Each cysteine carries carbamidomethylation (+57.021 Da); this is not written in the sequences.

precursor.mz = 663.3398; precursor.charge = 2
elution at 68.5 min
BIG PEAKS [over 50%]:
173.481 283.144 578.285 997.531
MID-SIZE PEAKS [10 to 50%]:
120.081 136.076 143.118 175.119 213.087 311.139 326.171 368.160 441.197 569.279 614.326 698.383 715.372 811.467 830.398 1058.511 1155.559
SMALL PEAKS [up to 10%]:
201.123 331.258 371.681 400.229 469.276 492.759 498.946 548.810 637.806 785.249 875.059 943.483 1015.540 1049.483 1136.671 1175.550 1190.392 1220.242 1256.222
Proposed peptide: AVPDLDTPINDR, probability 99%
Elemental formula: C56H92N16O21; Mass error: +2.1 ppm; Intensity explained: 30%; Neutral mass: 1324.665 Da; Peptide ends: one end was not made by the enzyme; Residues the ladder does not order: A1-V2, P8-D11
Ions assigned:
m/z 578.285: y10++
m/z 614.326: y5
m/z 715.372: y6
m/z 830.398: y7
m/z 1058.511: y9
m/z 143.118: a2
m/z 175.119: y1
m/z 441.197: PDLD internal
m/z 1155.559: y10
m/z 569.279: y10-H2O++
m/z 326.171: PDL internal
m/z 943.483: y8

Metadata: This sample is of Chlamydomonas reinhardtii origin. The sample: material: soluble secretome of mating gametes; extract: SDS-PAGE gel slice, tryptic digest. Digestion protease: trypsin. Note that the data were acquired on Orbitrap Fusion with HCD fragmentation.